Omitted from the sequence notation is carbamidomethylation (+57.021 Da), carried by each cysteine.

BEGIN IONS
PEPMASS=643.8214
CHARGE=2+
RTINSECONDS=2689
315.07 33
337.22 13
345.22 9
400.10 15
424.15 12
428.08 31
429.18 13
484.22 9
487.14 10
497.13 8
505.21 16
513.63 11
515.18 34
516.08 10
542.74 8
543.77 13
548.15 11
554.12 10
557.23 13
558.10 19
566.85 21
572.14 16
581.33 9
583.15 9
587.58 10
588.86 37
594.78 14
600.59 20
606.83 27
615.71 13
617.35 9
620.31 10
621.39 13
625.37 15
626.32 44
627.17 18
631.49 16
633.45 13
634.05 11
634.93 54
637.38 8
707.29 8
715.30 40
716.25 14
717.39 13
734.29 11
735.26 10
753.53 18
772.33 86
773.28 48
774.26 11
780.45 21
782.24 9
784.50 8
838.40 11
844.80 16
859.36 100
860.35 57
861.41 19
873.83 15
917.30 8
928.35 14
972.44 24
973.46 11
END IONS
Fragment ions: {"y3": 345.22, "y4": 505.21, "y6": 715.30, "y7": 772.33, "y8": 859.36, "y9": 972.44, "y10++": 566.85, "b3": 315.07, "b4": 428.08, "b5": 515.18, "b6": 572.14, "b8": 782.24, "b5-H2O": 497.13, "b6-H2O": 554.12, "a4": 400.10, "a5 or y4-H2O": 487.14, "precursor-H2O++": 634.93, "b5 isotope": 516.08, "y6 isotope": 716.25, "y7 isotope": 773.28, "y8 isotope": 860.35, "y9 isotope": 973.46}
Best candidate: GPCLSGPICGLR
Confidence in the match: 0.99
Modified residues: only the fixed ones; Chemical formula: C53H91N17O16S2; Calculated monoisotopic mass: 1285.6271 Da; Mass error: +0.9 ppm; Matched intensity: 52%; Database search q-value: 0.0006; Precursor neutral mass: 1285.628 Da

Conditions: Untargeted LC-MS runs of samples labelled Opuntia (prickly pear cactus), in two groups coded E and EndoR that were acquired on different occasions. Digestion was done with trypsin. Fragmentation | CID. Low-resolution MS/MS; allow 0.5 m/z on fragment masses.